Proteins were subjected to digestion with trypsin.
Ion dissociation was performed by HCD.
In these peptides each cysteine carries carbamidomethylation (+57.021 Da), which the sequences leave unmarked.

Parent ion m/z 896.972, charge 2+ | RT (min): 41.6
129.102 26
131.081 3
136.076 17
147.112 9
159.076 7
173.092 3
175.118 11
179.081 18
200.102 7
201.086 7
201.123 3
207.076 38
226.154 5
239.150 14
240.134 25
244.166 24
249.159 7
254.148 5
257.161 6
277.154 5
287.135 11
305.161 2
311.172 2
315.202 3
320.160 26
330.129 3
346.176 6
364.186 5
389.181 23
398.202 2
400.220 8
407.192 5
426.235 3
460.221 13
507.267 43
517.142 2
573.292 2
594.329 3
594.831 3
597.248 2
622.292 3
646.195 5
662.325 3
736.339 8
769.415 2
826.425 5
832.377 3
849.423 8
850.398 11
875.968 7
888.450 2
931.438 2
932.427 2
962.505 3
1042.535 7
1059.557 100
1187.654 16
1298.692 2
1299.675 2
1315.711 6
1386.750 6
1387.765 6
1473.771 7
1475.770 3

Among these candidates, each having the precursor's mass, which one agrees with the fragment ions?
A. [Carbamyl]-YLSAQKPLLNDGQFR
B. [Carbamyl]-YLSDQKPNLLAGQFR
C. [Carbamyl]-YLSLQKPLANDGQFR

Answer: A
For the b and y ions, the match counts are 15 for A, 7 for B and 9 for C.

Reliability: 0.99
Peak identities: y9 1059.56 | y4 507.27 | b1 207.08 | b2 320.16 | b3-H2O 389.18 | a1 179.08 | immonium Y 136.08 | y10 1187.65 | b4-H2O 460.22 | y1 175.12 | int(SAQ) 287.14 | y7 849.42 | int(LSAQ) 400.22 | y6 736.34 | int(AQ) 200.10 | y9-NH3 1042.54 | int(SA) 159.08 | y13 1473.77 | int(QK) 257.16 | y11 1315.71 | y12 13C 1387.77 | y12 1386.75 | b3 407.19 | int(KP) 226.15 | int(SA-CO) 131.08 | int(LS) 201.12 | y10^2 13C 594.83 | y8 962.51 | y5 622.29 | y10^2 594.33 | y2-NH3 305.16 | y11-NH3 1298.69 | prec-NH3^2 888.45